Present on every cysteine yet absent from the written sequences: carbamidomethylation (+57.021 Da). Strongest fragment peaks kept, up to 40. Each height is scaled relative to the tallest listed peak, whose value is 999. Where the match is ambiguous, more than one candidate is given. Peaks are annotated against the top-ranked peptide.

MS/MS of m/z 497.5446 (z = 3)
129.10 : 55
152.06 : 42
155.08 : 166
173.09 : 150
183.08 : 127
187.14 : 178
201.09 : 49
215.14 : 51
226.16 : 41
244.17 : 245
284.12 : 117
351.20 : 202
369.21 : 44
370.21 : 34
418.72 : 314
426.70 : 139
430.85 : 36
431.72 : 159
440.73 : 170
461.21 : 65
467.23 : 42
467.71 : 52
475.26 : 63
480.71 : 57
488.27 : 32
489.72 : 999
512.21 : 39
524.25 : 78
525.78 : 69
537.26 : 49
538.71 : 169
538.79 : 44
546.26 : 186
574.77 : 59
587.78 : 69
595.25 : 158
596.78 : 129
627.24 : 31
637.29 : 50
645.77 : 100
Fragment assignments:
- y9-H3PO4²⁺, 489.72
- y2, 244.17
- y10-H3PO4²⁺, 546.26
- internal-TL-CO, 187.14
- y9²⁺, 538.71
- y10²⁺, 595.25
- a2, 173.09
- y7²⁺, 426.70
- y11-H3PO4²⁺, 596.78
- b2-H2O, 183.08
- b3-H2O, 284.12
- y11²⁺, 645.77
- y8-H3PO4²⁺, 461.21
- y1-H2O, 129.10
- internal-TL, 215.14
- b2, 201.09
- y2-H2O, 226.16
- y4, 512.21
- y11³⁺, 430.85
- y5, 627.24
Putative peptide: EATLGS[+79.9663]PKDTS[+79.9663]PK, 0.90; else EATLGS[+79.9663]PKDT[+79.9663]SPK, 0.10
These differ only in where the modification sits.
PTMs: phosphorylation on S6 and phosphorylation on S11
Theoretical neutral mass: 1489.6103 Da
Source protein: Ankyrin-2 (ANK2, Q01484)
Protein positions: 2310-2322
Organism: Homo sapiens
Neutral mass: 1489.612 Da

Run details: The biological source of the sample is Homo sapiens. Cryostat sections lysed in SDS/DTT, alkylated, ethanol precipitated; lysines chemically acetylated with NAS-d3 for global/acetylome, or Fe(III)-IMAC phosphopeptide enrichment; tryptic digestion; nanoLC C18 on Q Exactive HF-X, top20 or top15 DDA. Sample details: material: brain tissue, entorhinal cortex; clinical group: Alzheimer's disease (Braak stage III-IV); extract: Fe(III)-IMAC phosphopeptide enrichment. Digestion enzyme: trypsin. Tandem mass spectra were obtained by HCD.